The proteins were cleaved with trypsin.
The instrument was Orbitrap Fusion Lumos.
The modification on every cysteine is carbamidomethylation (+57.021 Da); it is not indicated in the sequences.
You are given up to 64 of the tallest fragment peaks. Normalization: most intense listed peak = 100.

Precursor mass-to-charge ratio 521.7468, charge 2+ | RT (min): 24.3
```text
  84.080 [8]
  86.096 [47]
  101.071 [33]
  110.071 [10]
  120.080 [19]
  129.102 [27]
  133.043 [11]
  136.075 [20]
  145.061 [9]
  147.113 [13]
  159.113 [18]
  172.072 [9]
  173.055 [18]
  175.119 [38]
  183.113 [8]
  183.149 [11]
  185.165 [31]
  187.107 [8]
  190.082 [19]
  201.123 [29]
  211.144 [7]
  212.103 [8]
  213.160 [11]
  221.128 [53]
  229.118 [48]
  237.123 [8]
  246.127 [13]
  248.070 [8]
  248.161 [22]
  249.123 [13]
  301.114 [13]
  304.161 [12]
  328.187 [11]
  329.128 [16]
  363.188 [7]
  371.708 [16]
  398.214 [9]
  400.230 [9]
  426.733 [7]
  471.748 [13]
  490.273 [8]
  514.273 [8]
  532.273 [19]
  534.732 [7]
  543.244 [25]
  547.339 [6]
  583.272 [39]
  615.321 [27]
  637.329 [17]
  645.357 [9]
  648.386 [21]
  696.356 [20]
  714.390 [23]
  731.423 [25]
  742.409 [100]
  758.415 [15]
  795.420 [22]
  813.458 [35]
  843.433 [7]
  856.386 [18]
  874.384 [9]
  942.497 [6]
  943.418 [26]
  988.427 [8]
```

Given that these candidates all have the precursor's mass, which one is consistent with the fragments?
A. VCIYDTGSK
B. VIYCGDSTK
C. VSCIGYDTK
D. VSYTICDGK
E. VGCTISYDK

The answer is VSCIGYDTK, option C. Per candidate, the matched b and y ions number 2 for A, 4 for B, 8 for C, 4 for D and 2 for E.

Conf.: 0.99
Annotated peaks: Imm-K-NH3 = 84.08 | Imm-L/I = 86.10 | y(1)-H2O = 129.10 | Imm-C(cam) = 133.04 | Imm-Y = 136.08 | y(1) = 147.11 | a(2) = 159.11 | b(2) = 187.11 | y(2) = 248.16 | b(3)-H2O = 329.13 | y(3) = 363.19 | y(5) = 583.27 | y(6) = 696.36 | y(7) = 856.39 | y(8) = 943.42
Likely co-fragmented peptide: VEVVTNPGAR, 2+, precursor 521.29. Ions: y(1) = 175.12 | b(2) = 229.12 | b(3) = 328.19 | y(4) = 400.23 | y(5) = 514.27 | y(6) = 615.32 | y(7) = 714.39 | y(8) = 813.46 | y(9) = 942.50